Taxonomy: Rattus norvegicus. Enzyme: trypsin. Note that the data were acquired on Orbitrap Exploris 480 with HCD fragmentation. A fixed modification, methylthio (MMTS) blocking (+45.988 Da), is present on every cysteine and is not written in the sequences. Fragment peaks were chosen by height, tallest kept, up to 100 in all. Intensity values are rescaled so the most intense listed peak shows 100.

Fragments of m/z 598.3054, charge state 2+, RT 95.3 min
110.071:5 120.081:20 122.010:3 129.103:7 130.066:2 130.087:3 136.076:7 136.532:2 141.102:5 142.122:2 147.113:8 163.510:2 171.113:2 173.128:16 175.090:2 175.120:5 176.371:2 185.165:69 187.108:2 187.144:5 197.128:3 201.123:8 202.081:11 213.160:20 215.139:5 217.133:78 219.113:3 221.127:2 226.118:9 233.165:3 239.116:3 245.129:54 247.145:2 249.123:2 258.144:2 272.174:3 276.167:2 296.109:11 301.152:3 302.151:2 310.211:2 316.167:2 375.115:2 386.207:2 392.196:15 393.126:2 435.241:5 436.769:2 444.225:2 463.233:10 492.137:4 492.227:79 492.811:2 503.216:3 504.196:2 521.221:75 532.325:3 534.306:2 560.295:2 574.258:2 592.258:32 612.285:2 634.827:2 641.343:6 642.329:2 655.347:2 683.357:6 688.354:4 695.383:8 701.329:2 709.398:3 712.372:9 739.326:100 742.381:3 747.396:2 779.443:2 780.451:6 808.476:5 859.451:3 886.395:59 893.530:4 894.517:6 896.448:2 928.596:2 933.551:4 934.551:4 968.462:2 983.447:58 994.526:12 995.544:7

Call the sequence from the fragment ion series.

At charge 2+, a precursor m/z of 598.3054 gives a neutral mass of 1194.596 Da.

y ladder from the C-terminus, baseline water + proton = 19.018:
y1 147.113: +128.095 = K
y2 296.109: +148.996 = C(+45.99)
y4 521.221: +225.112 = possibly P + Q (order not shown)
y5 592.258: +71.037 = A
y6 739.326: +147.068 = F
y7 886.395: +147.069 = F
y8 983.447: +97.052 = P
Remainder from the last y ion to MH+: 212.16 = possibly L/I + V (order not shown)

b ions: N-terminus first, starting mass one proton (1.007):
b2 213.160: +212.153 = possibly L/I + V (order not shown)
b3 310.211: +97.051 = P

Result: <212.153>PFFA<225.112>CK, incomplete where a mass is shown.

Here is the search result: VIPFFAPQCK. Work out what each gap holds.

VI weighs 212.152, for the gap of 212.153.
PQ weighs 225.111, for the gap of 225.112.
The peptide's calculated mass is 1194.593 Da.

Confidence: 0.99
Annotation:
739.33,y6
492.23,y8²⁺
217.13,internal-PF-CO
521.22,y4
185.17,a2
886.40,y7
983.45,y8
245.13,internal-PF
592.26,y5
120.08,immonium F
213.16,b2
392.20,internal-PFF
296.11,y2
463.23,internal-PFFA
226.12,internal-PQ
147.11,y1
129.10,y1-H2O
130.09,y1-NH3
219.11,internal-FA
375.12,internal-PQC
310.21,b3
504.20,y4-NH3
316.17,internal-FAP
444.23,internal-FAPQ